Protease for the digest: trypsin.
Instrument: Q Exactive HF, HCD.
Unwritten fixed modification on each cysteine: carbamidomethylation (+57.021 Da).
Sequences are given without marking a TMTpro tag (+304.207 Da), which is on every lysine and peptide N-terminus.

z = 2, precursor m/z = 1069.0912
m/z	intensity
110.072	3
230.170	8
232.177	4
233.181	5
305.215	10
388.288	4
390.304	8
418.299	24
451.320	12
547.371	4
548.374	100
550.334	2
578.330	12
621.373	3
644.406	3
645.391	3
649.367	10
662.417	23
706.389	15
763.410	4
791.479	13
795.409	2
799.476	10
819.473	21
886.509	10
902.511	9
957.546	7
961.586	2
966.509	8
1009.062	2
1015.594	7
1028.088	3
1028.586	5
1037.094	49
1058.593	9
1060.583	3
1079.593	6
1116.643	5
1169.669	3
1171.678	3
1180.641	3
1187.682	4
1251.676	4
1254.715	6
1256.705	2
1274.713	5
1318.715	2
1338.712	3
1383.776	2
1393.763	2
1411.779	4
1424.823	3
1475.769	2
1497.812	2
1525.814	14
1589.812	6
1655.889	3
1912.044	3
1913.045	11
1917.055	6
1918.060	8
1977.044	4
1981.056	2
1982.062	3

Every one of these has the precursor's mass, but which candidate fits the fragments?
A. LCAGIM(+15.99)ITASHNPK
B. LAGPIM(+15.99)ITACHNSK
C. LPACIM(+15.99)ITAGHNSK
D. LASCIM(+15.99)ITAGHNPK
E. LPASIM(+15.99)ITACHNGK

A
The b and y ion matches total 22 for A, 2 for B, 2 for C, 10 for D and 2 for E.

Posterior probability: 99%
Ions assigned: 110.072 Imm-H, 305.215 intact tag, 390.304 a1, 418.299 b1, 451.320 y1, 548.374 y2, 550.334 a2, 578.330 b2, 621.373 a3, 644.406 y3-H2O, 645.391 y3-NH3, 649.367 b3, 662.417 y3, 706.389 b4, 791.479 a5, 795.409 b12 2+, 799.476 y4, 819.473 b5, 886.509 y5, 902.511 b6-CH4SO, 957.546 y6, 966.509 b6, 1015.594 b7-CH4SO, 1037.094 prec-CH4SO 2+, 1058.593 y7, 1060.583 prec-NH3 2+, 1079.593 b7, 1116.643 b8-CH4SO, 1171.678 y8, 1180.641 b8, 1187.682 b9-CH4SO, 1251.676 b9, 1254.715 y9-CH4SO, 1274.713 b10-CH4SO, 1318.715 y9, 1338.712 b10, 1411.779 b11-CH4SO, 1424.823 y11-CH4SO, 1475.769 b11, 1525.814 b12-CH4SO, 1589.812 b12, 1655.889 y13-CH4SO